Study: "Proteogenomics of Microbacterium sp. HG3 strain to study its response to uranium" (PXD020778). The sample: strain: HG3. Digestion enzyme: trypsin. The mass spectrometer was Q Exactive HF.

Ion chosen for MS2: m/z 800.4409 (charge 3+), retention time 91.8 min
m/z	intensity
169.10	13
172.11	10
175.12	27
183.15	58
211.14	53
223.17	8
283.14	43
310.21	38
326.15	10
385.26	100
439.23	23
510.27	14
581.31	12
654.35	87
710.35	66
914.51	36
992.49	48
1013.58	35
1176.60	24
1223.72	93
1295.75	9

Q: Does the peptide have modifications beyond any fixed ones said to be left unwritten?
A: No, there is none to report.

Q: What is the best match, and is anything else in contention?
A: STHIAAEPGQIAPIVLFPGDPLR 99%

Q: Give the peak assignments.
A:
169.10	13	int. AP
172.11	10	n/a
175.12	27	y1
183.15	58	int. PI-28
211.14	53	int. PI
223.17	8	n/a
283.14	43	int. PGQ
310.21	38	int. PIV
326.15	10	b3
385.26	100	y3
439.23	23	b4
510.27	14	b5
581.31	12	b6
654.35	87	y6
710.35	66	b7
914.51	36	y8
992.49	48	b10
1013.58	35	y9
1176.60	24	b12
1223.72	93	y11
1295.75	9	n/a

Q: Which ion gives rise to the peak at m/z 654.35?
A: The peak at m/z 654.35 is the ion y6, which here means the last 6 residues (PGDPLR), charge 1+.